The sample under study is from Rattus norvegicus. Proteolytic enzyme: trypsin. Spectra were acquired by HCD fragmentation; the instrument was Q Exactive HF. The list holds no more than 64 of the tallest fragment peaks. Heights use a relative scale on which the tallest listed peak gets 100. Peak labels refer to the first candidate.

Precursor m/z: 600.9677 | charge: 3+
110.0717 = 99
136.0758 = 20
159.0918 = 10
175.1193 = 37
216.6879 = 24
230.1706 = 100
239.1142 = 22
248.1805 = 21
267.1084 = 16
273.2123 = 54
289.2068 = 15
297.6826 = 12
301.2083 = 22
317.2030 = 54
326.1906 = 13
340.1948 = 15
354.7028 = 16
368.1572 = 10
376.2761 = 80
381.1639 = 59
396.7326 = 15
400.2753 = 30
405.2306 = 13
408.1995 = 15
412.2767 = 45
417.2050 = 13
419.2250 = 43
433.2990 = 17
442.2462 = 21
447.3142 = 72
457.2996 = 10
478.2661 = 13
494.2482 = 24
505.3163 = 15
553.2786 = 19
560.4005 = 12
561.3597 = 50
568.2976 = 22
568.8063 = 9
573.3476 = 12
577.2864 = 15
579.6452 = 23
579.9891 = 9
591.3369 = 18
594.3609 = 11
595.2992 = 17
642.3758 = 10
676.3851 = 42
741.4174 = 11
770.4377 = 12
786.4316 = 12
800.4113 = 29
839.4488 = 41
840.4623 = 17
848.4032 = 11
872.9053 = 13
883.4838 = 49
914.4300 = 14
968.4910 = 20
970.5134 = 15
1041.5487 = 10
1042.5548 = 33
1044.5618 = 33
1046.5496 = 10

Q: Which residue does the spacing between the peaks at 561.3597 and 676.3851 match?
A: Spacing 115.0254 -> aspartate (D), residue mass 115.0269.

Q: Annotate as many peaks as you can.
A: 376.2761 (y1 +K(tmt)) | 561.3597 (y3 +GQ) | 676.3851 (y4 +D) | 839.4488 (y5 +Y) | 968.4910 (y6 +E) | 553.2786 (y7^2 +H) | 381.1639 (b1 +(tmt)-C(triox)) | 494.2482 (b2 +L) | 595.2992 (b3 +T) | 417.2050 (b5^2 +TH) | 577.2864 (b3-H2O) | 408.1995 (b5-H2O^2) | 368.1572 (int(THE)) | 110.0717 (immonium H) | 136.0758 (immonium Y) | 230.1706 (tag ion)

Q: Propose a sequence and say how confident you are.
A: (tmt)-C(triox)LTTHEYDGQK(tmt) (90%)

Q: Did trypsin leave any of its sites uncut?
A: Missed cleavages: none.